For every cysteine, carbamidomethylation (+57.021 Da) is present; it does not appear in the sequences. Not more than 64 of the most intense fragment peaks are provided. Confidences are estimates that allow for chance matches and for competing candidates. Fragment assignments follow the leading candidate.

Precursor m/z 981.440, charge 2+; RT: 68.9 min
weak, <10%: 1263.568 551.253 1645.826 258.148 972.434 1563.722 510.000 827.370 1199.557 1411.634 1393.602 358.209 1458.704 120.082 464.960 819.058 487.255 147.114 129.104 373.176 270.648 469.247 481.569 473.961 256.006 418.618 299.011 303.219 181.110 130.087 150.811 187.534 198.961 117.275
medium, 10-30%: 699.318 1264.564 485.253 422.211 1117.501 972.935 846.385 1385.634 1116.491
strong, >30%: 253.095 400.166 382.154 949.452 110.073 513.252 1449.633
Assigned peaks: y1 147.114, y3 422.211, y4 551.253, y6 827.370, y9 1116.491, y10 1263.568, y12 1449.633, b2 253.095, b3 400.166, b4 513.252, b6 699.318, b7 846.385, b12 1411.634, y1-H2O 129.104, y1-NH3 130.087, y2-NH3 258.148, y3-CH4SO 358.209, y4-CH4SO 487.255, y12-CH4SO 1385.634, b3-H2O 382.154, b10-H2O 1117.501, b11-H2O 1264.564, b12-H2O 1393.602, a4 485.253, parent-H2O++ 972.434, parent-NH3++ 972.935, Imm-H 110.073, Imm-F 120.082
Peptide call: HDFIGEFSTTFEEM[+15.9949]QK (prob. 99%)
Formula: C87H124N20O30S
Calculated mass: 1960.8513 Da
Bonds covered: 9 of 15
From protein: Copine-7 (CPNE7, Q9UBL6)
Species: Homo sapiens
Neutral mass: 1960.865 Da
Order not shown by the fragments: H1-D2, G5-E6, S8-T10, F11-E12, M14-Q15

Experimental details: The sample analysed here came from Homo sapiens. Enzymatic digestion was performed using trypsin. Tandem mass spectra were obtained by HCD.